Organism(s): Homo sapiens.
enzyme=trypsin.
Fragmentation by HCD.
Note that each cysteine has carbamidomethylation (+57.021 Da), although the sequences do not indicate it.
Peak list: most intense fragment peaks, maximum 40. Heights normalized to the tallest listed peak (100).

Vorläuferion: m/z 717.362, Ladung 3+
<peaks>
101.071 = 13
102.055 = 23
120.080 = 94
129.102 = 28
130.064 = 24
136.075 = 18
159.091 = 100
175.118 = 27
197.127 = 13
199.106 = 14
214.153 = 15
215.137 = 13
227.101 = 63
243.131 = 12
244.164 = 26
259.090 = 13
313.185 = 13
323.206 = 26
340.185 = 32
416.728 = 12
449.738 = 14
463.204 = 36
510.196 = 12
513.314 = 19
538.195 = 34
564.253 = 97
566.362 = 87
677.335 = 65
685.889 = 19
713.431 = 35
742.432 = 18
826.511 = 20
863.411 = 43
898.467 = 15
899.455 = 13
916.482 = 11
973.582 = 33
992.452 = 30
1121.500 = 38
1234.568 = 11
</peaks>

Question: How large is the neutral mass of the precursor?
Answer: In daltons, 2149.064, from (m/z − 1.00728) × 3.

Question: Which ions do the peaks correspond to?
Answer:
* 175.118 = y1 +R
* 463.204 = y3 +CQ
* 564.253 = y4 +T
* 677.335 = y5 +L
* 863.411 = y6 +W
* 992.452 = y7 +E
* 1121.500 = y8 +E
* 1234.568 = y9 +L
* 313.185 = b3 +QLA
* 916.482 = b8
* 898.467 = b8-H2O
* 899.455 = b8-NH3
* 101.071 = a1
* 214.153 = a2
* 197.127 = TL-H2O internal
* 215.137 = TL internal
* 243.131 = LE internal
* 259.090 = EE internal
* 102.055 = Imm-E
* 120.080 = Imm-F
* 159.091 = Imm-W

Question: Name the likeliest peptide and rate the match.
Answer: QLALFNQTLEEWLTCQR [very strong, 99%]

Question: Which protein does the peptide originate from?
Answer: Dynein axonemal heavy chain 6 (DNAH6, Q9C0G6), residues 1090 to 1106.

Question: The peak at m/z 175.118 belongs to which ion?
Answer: m/z 175.118 is assigned as y1, that is, the last residue (R), charge 1+.

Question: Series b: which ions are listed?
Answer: b3 and b8.

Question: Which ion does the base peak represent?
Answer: The peak at m/z 159.091 is assigned to Imm-W, which represents the immonium ion of tryptophan.